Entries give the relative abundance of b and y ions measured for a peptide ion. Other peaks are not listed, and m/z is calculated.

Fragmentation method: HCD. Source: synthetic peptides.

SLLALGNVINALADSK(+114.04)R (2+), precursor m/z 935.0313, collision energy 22
[175.1190, 11] [y1]
[201.1234, 7] [b2]
[314.2074, 19] [b3]
[385.2445, 48] [b4]
[417.2568, 5] [y2]
[498.3286, 34] [b5]
[504.2889, 26] [y3]
[555.3501, 12] [b6]
[619.3158, 33] [y4]
[669.3930, 12] [b7]
[686.3706, 11] [y12^2]
[690.3529, 50] [y5]
[742.9126, 37] [y13^2]
[768.4614, 65] [b8]
[778.4312, 47] [y14^2]
[803.4370, 36] [y6]
[834.9732, 34] [y15^2]
[874.4741, 28] [y7]
[881.5455, 25] [b9]
[988.5170, 66] [y8]
[995.5884, 10] [b10]
[1066.6255, 22] [b11]
[1101.6011, 100] [y9]
[1179.7096, 18] [b12]
[1200.6696, 21] [y10]
[1250.7467, 12] [b13]
[1314.7124, 27] [y11]
[1365.7737, 11] [b14]
[1371.7339, 76] [y12]
[1484.8180, 14] [y13]
[1555.8551, 5] [y14]
[1694.9436, 4] [b16]

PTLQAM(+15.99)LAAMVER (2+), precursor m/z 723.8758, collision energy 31
[175.1190, 30] [y1]
[199.1077, 59] [b2]
[304.1616, 12] [y2]
[312.1918, 26] [b3]
[395.2180, 5] [y7^2]
[403.2299, 19] [y3]
[440.2504, 51] [b4]
[511.2875, 23] [b5]
[534.2704, 25] [y4]
[568.2836, 10] [y10^2]
[605.3076, 51] [y5]
[624.8256, 20] [y11^2]
[658.3229, 8] [b6]
[675.3494, 4] [y12^2]
[676.3447, 73] [y6]
[771.4069, 7] [b7]
[789.4287, 59] [y7]
[842.4440, 4] [b8]
[913.4811, 4] [b9]
[936.4641, 53] [y8]
[1007.5012, 100] [y9]
[1135.5598, 54] [y10]
[1248.6439, 27] [y11]
[1349.6915, 11] [y12]

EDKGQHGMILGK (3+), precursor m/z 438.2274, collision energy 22
[147.1128, 42] [y1]
[204.1343, 30] [y2]
[245.0768, 9] [b2]
[317.2183, 16] [y3]
[348.1590, 29] [b6^2]
[376.6697, 18] [b7^2]
[378.2153, 41] [y7^2]
[430.3024, 26] [y4]
[442.1900, 12] [b8^2]
[470.7553, 62] [y9^2]
[498.7320, 11] [b9^2]
[534.8028, 58] [y10^2]
[555.2740, 9] [b10^2]
[561.3429, 26] [y5]
[583.7848, 59] [b11^2]
[618.3643, 100] [y6]
[755.4233, 5] [y7]

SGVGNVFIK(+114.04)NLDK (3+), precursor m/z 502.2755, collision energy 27
[145.0608, 25] [b2]
[147.1128, 40] [y1]
[244.1292, 20] [b3]
[262.1397, 24] [y2]
[366.2060, 8] [y5^2]
[375.2238, 6] [y3]
[415.1936, 8] [b5]
[422.7480, 20] [y6^2]
[489.2667, 42] [y4]
[496.2822, 35] [y7^2]
[514.2620, 32] [b6]
[545.8164, 15] [y8^2]
[602.8379, 9] [y9^2]
[622.3433, 7] [b11^2]
[631.3486, 54] [y10^2]
[661.3304, 14] [b7]
[679.8568, 10] [b12^2]
[680.8828, 27] [y11^2]
[709.3936, 19] [y12^2]
[731.4046, 100] [y5]
[844.4887, 81] [y6]
[991.5571, 79] [y7]
[1090.6255, 8] [y8]

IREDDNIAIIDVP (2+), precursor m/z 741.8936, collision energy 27
[116.0706, 49] [y1]
[215.1390, 13] [y2]
[270.1924, 2] [b2]
[330.1660, 1] [y3]
[372.1696, 2] [b6^2]
[428.7116, 22] [b7^2]
[443.2500, 2] [y4]
[464.2302, 76] [b8^2]
[514.2620, 2] [b4]
[520.7722, 72] [b9^2]
[577.3142, 18] [b10^2]
[629.2889, 3] [b5]
[634.8277, 26] [b11^2]
[684.3619, 1] [b12^2]
[743.3318, 9] [b6]
[856.4159, 29] [b7]
[927.4531, 100] [b8]
[1040.5371, 66] [b9]
[1153.6212, 12] [b10]
[1268.6481, 67] [b11]
[1367.7166, 31] [b12]

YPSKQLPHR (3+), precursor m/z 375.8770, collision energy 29
[175.1190, 28] [y1]
[205.1190, 14] [y3^2]
[261.1234, 3] [b2]
[312.1779, 12] [y2]
[389.7378, 13] [y6^2]
[409.2306, 100] [y3]
[433.2538, 24] [y7^2]
[476.2504, 4] [b4]
[481.7802, 30] [y8^2]
[522.3147, 28] [y4]
[604.3090, 3] [b5]
[650.3733, 43] [y5]
[778.4683, 11] [y6]
[865.5002, 18] [y7]